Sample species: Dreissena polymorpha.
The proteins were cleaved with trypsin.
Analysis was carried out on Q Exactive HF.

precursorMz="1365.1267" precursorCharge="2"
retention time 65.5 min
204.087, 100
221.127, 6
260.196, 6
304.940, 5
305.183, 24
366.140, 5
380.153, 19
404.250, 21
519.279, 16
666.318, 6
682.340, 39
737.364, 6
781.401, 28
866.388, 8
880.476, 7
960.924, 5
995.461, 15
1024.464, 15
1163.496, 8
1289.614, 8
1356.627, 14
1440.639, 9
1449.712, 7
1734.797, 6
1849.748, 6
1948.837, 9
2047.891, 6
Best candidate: KFFNEAEESKDDDMYVVYDVTGK, high, 90%
Mass error: +6.4 ppm | Matched intensity: 62% | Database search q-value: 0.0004 | Organism: Dreissena polymorpha
What each peak is:
y3	305.183
y4	404.250
y5	519.279
y6	682.340
y7	781.401
y8	880.476
y11	1289.614
y15	1734.797
b5	666.318
b6	737.364
b7	866.388
b8	995.461
b12	1440.639
b15	1849.748
b16	1948.837
b17	2047.891
b17++	1024.464
b19++	1163.496
prec-NH3++	1356.627